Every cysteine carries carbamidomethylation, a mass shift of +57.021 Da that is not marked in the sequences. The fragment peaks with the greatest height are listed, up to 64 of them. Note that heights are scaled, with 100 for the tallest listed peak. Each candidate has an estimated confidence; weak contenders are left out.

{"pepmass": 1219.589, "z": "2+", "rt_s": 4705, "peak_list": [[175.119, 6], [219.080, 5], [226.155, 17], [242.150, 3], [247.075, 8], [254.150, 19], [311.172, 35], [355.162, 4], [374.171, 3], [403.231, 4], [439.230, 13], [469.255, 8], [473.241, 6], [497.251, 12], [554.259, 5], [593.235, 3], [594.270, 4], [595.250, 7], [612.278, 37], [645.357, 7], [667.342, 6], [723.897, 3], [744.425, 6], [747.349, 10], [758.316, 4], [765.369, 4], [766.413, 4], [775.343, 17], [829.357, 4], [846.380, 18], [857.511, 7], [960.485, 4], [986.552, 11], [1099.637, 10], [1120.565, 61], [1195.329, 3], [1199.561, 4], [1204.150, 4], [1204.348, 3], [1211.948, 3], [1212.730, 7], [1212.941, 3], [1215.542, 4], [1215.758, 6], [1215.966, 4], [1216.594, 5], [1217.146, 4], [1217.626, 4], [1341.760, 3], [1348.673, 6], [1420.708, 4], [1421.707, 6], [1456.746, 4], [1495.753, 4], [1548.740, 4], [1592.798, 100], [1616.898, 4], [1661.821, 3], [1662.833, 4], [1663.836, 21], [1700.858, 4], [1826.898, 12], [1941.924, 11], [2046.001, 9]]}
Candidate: (+26)-NLGWDYAPFEVPQEVLDYTR (very likely, 90%)
Theoretical neutral mass: 2437.1590 Da; Share of listed intensity explained: 72%; Bond coverage: 14 of 19; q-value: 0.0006; From protein: Transketolase (tktA, P73282); Organism: Synechocystis sp.; Measured neutral mass: 2437.163 Da; Stretches of unproven order: N1-L2, E10-V11, P12-E14, Y18-T19
Matched peaks: 175.119 y1, 226.155 a2, 254.150 b2, 311.172 b3, 355.162 int PQE, 374.171 int PFE, 439.230 y3, 469.255 a4, 473.241 int PFEV, 497.251 b4, 554.259 y4, 594.270 b5-H2O, 595.250 b5-NH3, 612.278 b5, 667.342 y5, 747.349 a6, 758.316 b6-NH3, 766.413 y6, 775.343 b6, 829.357 b7-NH3, 846.380 b7, 1120.565 y9, 1348.673 y11, 1495.753 y12, 1592.798 y13, 1663.836 y14, 1826.898 y15, 1941.924 y16

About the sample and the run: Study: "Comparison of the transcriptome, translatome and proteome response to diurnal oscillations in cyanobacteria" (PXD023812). The sample derives from Synechocystis sp. PCC 6803 substr. GT-I. Recorded for this sample: strain: PCC 6803 substrain GT-I; material: cells; medium: BG-11; setting: turbidostat photobioreactor, artificial day-night light regime, 7% CO2. The protein sample was treated with trypsin for digestion. Instrument: Q Exactive HF; fragmentation: HCD.